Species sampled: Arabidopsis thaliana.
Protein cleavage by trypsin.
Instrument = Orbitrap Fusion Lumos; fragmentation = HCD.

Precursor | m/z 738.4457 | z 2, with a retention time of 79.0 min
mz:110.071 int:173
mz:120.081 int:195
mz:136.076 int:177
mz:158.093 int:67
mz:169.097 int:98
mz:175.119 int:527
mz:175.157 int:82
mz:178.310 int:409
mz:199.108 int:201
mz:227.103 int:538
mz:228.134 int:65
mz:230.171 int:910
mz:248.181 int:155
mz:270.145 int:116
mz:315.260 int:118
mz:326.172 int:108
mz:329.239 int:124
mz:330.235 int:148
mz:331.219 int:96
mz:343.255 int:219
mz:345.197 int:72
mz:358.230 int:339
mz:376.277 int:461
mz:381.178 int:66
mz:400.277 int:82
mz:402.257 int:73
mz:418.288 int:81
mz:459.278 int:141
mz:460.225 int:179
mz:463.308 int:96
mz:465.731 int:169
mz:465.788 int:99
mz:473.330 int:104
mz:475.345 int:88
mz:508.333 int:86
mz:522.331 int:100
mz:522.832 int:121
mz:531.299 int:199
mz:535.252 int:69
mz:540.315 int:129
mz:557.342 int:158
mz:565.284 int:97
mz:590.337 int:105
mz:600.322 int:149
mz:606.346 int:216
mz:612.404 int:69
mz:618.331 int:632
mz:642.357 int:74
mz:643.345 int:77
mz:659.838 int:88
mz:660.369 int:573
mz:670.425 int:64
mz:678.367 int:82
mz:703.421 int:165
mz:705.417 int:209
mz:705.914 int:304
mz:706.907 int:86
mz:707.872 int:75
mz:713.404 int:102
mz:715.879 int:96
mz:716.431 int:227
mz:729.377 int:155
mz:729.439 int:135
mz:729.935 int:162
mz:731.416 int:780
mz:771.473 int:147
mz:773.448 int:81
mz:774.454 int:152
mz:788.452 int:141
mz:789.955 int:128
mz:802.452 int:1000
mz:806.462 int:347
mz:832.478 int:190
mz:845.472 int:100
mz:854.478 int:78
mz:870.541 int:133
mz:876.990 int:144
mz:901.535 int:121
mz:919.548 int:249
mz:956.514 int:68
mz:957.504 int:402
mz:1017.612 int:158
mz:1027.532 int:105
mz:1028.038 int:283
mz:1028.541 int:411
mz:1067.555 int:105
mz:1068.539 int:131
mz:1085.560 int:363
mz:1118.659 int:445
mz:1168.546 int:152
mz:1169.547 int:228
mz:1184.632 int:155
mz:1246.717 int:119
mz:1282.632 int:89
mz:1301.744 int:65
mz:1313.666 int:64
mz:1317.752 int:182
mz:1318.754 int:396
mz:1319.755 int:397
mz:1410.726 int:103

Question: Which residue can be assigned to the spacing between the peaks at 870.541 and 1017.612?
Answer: The difference is 147.071, which corresponds to phenylalanine (F), residue mass 147.068.

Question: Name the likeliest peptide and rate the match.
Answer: [TMT6plex]-QTFVTIPATLR
Match confidence: confident, 99%
Not ruled out: none close

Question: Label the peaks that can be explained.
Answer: tag ion 230.17, y1+ 175.12, y10+ 1118.66, b5+ 806.46, b1+ 358.23, b6+ 919.55, b3+ 606.35, b4+ 705.42, imm. F 120.08, prec-NH3++ 729.94, y5+ 557.34, y9+ 1017.61, a1+ 330.24, y7+ 771.47, b5-H2O+ 788.45, b2+ 459.28, prec-H2O++ 729.44, y8+ 870.54, y5-NH3+ 540.32, b6-H2O+ 901.54, PAT internal 270.15, y1-NH3+ 158.09, y6+ 670.43

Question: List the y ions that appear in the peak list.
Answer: y1, y5, y6, y7, y8, y9 and y10.